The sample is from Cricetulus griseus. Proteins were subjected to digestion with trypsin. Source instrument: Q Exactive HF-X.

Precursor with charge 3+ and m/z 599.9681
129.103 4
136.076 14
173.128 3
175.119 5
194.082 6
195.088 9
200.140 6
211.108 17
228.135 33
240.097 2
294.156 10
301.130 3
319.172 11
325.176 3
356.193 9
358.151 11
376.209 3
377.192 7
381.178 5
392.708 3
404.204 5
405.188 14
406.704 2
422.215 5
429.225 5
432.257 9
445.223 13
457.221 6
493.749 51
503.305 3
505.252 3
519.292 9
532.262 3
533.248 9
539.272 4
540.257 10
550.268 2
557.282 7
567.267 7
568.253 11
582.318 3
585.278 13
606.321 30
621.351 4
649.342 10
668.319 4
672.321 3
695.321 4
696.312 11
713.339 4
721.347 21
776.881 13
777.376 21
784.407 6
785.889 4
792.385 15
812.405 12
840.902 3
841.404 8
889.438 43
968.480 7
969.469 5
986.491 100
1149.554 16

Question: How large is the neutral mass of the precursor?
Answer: It is 1796.882 Da, since (m/z − 1.00728) × 3 gives that value.

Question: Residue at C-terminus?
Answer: R, that is, arginine.

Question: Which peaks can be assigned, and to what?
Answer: 136.076 (imm. Y), 175.119 (y(1)), 195.088 (internal GH), 200.140 (a(2)), 211.108 (b(2)-17), 228.135 (b(2)), 294.156 (internal VGH), 301.130 (internal HY), 319.172 (y(3)), 325.176 (b(6)^2+), 356.193 (b(3)), 358.151 (internal GHY), 381.178 (internal PPAN[Deamidated]), 406.704 (b(7)^2+), 422.215 (internal QVGH), 432.257 (y(4)), 445.223 (y(9)^2+), 457.221 (internal VGHY), 493.749 (y(10)^2+), 519.292 (y(5)), 539.272 (b(10)^2+), 606.321 (y(6)), 621.351 (a(6)), 649.342 (b(6)), 672.321 (y(13)^2+), 713.339 (y(14)-17^2+), 721.347 (y(7)), 776.881 (y(15)-18^2+), 777.376 (y(15)-17^2+), 784.407 (a(7)), 785.889 (y(15)^2+), 792.385 (y(8)), 812.405 (b(7)), 840.902 (y(16)-18^2+), 841.404 (y(16)-17^2+), 889.438 (y(9)), 968.480 (y(10)-18), 969.469 (y(10)-17), 986.491 (y(10)), 1149.554 (y(11))

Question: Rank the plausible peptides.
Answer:
* VQQVGHYPPAN[Deamidated]SSLGSR: 0.99